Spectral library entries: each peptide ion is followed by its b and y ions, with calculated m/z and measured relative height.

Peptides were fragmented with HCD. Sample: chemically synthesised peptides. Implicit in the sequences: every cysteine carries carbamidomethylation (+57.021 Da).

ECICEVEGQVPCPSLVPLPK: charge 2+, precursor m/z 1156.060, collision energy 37
147.113	6	y1
244.166	100	y2
290.081	71	b2
357.250	5	y3
403.165	23	b3
454.302	73	y4
553.371	13	y5
563.195	7	b4
666.455	3	y6
692.238	6	b5
791.306	4	b6
850.540	12	y8
920.349	1	b7
977.370	1	b8
1010.570	2	y9
1105.429	1	b9
1107.623	27	y10
1204.497	1	b10
1206.692	4	y11
1391.771	3	y13
1520.814	2	y14
1619.883	1	y15

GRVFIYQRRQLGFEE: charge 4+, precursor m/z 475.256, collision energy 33
148.060	79	y1
214.130	4	b2
435.583	6	b10(3+)
460.267	5	b4
492.285	52	b12(3+)
541.307	70	b13(3+)
573.351	4	b5
584.322	100	b14(3+)
588.841	4	b9(2+)
663.333	5	y10(2+)
719.875	5	y11(2+)
737.923	16	b12(2+)

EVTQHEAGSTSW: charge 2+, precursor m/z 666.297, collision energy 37
205.097	100	y1
229.118	12	b2
292.129	72	y2
330.166	4	b3
393.177	2	y3
458.225	4	b4
595.283	23	b5
724.326	42	b6
795.363	24	b7
852.385	21	b8
939.417	11	b9
1040.464	3	b10
1103.475	4	y10
1127.496	3	b11

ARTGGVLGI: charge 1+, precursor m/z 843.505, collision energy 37
132.102	10	y1
189.123	35	y2
228.146	100	b2
302.207	45	y3
329.193	35	b3
386.215	27	b4
443.236	41	b5
542.305	40	b6
616.366	8	y7
655.389	33	b7
712.410	56	b8
772.468	12	y8

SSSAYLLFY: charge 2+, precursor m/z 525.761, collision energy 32
182.081	100	y1
329.150	41	y2
496.204	7	b5
609.288	12	b6

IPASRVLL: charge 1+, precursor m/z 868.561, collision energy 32
211.144	7	b2
282.181	4	b3
369.213	5	b4
500.355	3	y4
525.314	48	b5
587.388	6	y5
624.383	14	b6
658.425	6	y6
737.467	30	b7
755.477	100	y7

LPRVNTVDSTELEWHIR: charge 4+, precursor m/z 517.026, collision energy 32
175.119	59	y1
211.144	13	b2
213.135	4	y3(2+)
288.203	40	y2
290.682	5	b5(2+)
306.174	7	y4(2+)
341.206	18	b6(2+)
370.696	5	y5(2+)
425.262	58	y3
427.238	20	y6(2+)
448.253	7	b8(2+)
491.759	17	y7(2+)
542.283	31	y8(2+)
542.293	31	b10(2+)
580.357	29	b5
585.799	35	y9(2+)
593.300	7	b15(3+)
611.341	95	y4
643.312	80	y10(2+)
651.338	41	y16(3+)
681.404	100	b6
692.846	8	y11(2+)
740.384	89	y5
780.473	8	b7
853.468	59	y6
982.510	28	y7
1083.558	10	y8
1285.617	5	y10

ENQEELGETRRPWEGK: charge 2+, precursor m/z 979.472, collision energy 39
147.113	44	y1
204.134	78	y2
244.093	100	b2
333.177	48	y3
372.151	55	b3
616.309	98	y5
664.857	37	y11(2+)
729.378	60	y12(2+)
772.410	52	y6
877.908	73	b14(2+)
906.419	83	b15(2+)
1029.559	41	y8

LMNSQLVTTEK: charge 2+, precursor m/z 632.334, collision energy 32
147.113	39	y1
245.132	41	b2
276.155	11	y2
359.175	12	b3
377.203	23	y3
446.207	8	b4
478.251	64	y4
510.272	6	y9(2+)
577.319	42	y5
690.403	37	y6
786.418	7	b7
818.462	23	y7
887.466	6	b8
905.494	43	y8
1019.537	100	y9
1150.577	16	y10